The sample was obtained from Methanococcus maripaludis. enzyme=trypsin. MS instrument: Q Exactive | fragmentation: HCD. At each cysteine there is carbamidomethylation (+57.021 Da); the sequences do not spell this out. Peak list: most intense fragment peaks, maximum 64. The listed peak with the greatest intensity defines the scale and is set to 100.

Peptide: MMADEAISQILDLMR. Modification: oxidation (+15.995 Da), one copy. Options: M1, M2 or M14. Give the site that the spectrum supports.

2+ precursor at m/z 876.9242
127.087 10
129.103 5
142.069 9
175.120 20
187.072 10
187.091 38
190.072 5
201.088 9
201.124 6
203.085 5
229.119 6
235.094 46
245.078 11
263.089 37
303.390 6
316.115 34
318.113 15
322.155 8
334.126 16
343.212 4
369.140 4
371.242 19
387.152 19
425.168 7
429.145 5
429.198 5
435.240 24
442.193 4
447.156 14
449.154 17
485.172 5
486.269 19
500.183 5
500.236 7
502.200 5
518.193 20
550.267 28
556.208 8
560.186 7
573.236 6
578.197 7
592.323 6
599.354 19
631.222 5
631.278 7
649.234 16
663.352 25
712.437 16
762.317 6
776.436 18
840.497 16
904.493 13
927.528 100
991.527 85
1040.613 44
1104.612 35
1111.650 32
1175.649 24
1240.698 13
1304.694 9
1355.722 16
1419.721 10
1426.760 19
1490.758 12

The site is M14, that is, MMADEAISQILDLM[+15.9949]R. Looking at b2 at 263.089, y8 at 991.527 and y9 at 1104.612, the match is with M14, not with M2. The ion evidence from b2 at 263.089, y8 at 991.527 and y9 at 1104.612 matches a modified M14 and not a modification on M1.

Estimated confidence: very high
Labelled peaks: 927.528 (y8-CH4SO) | 991.527 (y8) | 235.094 (a2) | 1040.613 (y9-CH4SO) | 263.089 (b2) | 1104.612 (y9) | 316.115 (b3-H2O) | 1111.650 (y10-CH4SO) | 550.267 (y4) | 663.352 (y5) | 1175.649 (y10) | 435.240 (y3) | 175.120 (y1) | 371.242 (y3-CH4SO) | 486.269 (y4-CH4SO) | 1426.760 (y13-CH4SO) | 599.354 (y5-CH4SO) | 387.152 (ADEA internal) | 776.436 (y6) | 449.154 (b4) | 712.437 (y6-CH4SO) | 334.126 (b3) | 649.234 (b6) | 840.497 (y7-CH4SO) | 1355.722 (y12-CH4SO) | 318.113 (MAD internal) | 447.156 (MADE internal) | 1240.698 (y11-CH4SO) | 904.493 (y7) | 1490.758 (y13) | 245.078 (b2-H2O) | 187.072 (AD internal) | 1419.721 (y12) | 1304.694 (y11) | 201.088 (EA internal) | 322.155 (y2) | 578.197 (b5) | 560.186 (b5-H2O) | 762.317 (b7) | 229.119 (LD internal) | 201.124 (IS internal) | 429.198 (DEAI internal) | 631.222 (b6-H2O) | 203.085 (MA internal)